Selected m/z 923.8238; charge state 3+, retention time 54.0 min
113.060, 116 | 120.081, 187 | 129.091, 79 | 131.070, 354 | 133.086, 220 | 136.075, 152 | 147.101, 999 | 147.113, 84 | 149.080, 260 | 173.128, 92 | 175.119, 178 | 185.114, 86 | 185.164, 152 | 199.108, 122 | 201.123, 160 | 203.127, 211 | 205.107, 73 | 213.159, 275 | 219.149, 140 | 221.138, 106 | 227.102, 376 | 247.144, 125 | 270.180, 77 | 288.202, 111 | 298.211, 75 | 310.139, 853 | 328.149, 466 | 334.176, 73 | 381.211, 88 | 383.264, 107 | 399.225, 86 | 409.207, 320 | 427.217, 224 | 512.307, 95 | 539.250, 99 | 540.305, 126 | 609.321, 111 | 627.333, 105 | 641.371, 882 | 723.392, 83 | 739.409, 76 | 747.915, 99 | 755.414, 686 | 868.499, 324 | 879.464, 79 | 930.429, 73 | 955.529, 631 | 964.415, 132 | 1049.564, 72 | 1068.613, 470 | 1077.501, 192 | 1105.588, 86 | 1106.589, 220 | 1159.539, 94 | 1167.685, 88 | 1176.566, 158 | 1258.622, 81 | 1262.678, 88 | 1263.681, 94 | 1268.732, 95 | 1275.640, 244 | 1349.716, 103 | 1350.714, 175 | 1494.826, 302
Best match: FVSLC[Carbamidomethyl]GGENLVVPETVLSLNPQQLR
Estimated confidence: almost certain, 99%
Theoretical neutral mass: 2768.4531 Da; Intensity explained: 63%; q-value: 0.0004; Observed mass: 2768.450 Da
Peak labels: {"641.37": "y5+", "310.14": "internal-PET-H2O", "755.41": "y6+", "955.53": "y8+", "1068.61": "y9+", "328.15": "internal-PET", "227.10": "internal-PE", "868.50": "y7+", "1494.83": "y13+", "213.16": "internal-LV", "1275.64": "b12+", "427.22": "internal-VPET", "1077.50": "b10+", "120.08": "imm F", "175.12": "y1+", "201.12": "internal-SL", "1176.57": "b11+", "185.16": "internal-LV-CO", "219.15": "a2+", "964.42": "b9+", "540.31": "internal-PETVL", "247.14": "b2+", "199.11": "internal-PE-CO", "288.20": "y2+", "627.33": "internal-PETVLS", "747.92": "y13++", "1268.73": "y11+", "1159.54": "b11-NH3+", "173.13": "internal-SL-CO", "1167.69": "y10+", "1258.62": "b12-NH3+", "739.41": "y13-NH3++", "334.18": "b3+"}

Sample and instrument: This one is from Arabidopsis thaliana. Anthers at flower stages 12-15 were collected; proteins were immunoprecipitated via the FLAG or GFP tag and analysed by LC-MS/MS on an LTQ instrument. Recorded for this sample: material: anthers; time: flower stage 12-15; genotype: wild type; extract: anti-FLAG immunoprecipitation. For digestion, trypsin was used. Mass spectrometer: LTQ. Fragmentation method: HCD.